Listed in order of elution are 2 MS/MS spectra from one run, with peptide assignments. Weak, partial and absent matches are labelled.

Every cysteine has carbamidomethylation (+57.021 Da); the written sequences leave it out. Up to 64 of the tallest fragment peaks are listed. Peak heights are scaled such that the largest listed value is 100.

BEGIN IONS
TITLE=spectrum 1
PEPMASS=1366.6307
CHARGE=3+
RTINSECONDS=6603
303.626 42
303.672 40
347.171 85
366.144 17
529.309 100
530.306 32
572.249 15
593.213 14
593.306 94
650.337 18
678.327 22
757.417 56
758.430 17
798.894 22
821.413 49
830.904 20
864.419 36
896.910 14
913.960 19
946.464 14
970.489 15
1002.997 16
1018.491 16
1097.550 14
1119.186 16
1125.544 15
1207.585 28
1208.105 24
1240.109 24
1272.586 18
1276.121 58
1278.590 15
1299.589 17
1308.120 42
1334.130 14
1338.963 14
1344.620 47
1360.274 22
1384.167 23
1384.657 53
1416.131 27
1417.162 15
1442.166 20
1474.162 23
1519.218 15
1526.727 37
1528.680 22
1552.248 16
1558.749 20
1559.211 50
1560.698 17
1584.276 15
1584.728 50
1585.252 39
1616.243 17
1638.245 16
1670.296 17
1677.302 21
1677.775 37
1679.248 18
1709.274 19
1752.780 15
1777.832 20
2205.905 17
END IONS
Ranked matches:
1. AQFMSLWDGLDTDHSCQVIVMGATNRPQDLDSAIM[Oxidation]R picked at isotope +3, probability 0.55
2. AQFMSLWDGLDTDHSCQVIVMGATN[Deamidated]RPQDLDSAIM[Oxidation]R picked at isotope +2, probability 0.05
The extra dalton could be deamidation or an isotope peak.
Peak annotations for the leading candidate:
* 347.171 = b3
* 529.309 = y5-CH4SO
* 593.306 = y5
* 650.337 = y11-H2O^2
* 678.327 = b6
* 757.417 = y7-CH4SO
* 821.413 = y7
* 830.904 = y15^2
* 864.419 = b7
* 1097.550 = y10-CH4SO
* 1276.121 = y23-CH4SO^2
* 1299.589 = y23-NH3^2
* 1308.120 = y23^2
* 1526.727 = y28-CH4SO^2
* 1558.749 = y28^2
* 1616.243 = y29^2
* 1709.274 = y30^2

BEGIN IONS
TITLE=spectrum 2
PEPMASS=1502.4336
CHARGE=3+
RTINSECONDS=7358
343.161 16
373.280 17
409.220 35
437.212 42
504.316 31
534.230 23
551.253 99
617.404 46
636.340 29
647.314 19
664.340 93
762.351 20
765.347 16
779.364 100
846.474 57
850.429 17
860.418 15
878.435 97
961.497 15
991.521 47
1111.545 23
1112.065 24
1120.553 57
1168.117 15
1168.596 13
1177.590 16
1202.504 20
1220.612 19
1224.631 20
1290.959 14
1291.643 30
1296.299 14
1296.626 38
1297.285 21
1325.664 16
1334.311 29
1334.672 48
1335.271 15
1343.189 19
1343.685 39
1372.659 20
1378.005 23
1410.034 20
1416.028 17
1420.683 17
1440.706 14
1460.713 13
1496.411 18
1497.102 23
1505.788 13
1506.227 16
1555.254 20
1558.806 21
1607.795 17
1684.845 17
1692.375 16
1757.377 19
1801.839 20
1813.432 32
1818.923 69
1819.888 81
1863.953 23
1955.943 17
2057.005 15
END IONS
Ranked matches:
1. NLLEMTFECQNLGKLTTVQIGHDNSGLLAKWLVDCVMVR picked at isotope +2, probability 0.50
Peak annotations:
* 647.314 = y5-NH3
* 664.340 = y5
* 762.351 = y6-NH3
* 779.364 = y6
* 860.418 = y7-H2O
* 878.435 = y7
* 991.521 = y8
* 1177.590 = y9
* 1505.788 = y27^2
* 1555.254 = b28-H2O^2
* 1813.432 = b32^2
* 1818.923 = y32-H2O^2

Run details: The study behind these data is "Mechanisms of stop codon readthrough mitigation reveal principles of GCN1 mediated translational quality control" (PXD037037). The study's record names Caenorhabditis elegans and Homo sapiens. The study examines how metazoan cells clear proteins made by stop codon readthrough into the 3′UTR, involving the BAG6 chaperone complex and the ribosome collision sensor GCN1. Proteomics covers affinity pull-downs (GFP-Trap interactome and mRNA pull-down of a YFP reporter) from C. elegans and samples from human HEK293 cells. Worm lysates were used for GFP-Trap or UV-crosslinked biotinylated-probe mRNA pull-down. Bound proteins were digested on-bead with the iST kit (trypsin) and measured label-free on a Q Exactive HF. Proteolytic enzyme: trypsin. Mass spectrometer: Q Exactive HF. Fragmentation method: HCD.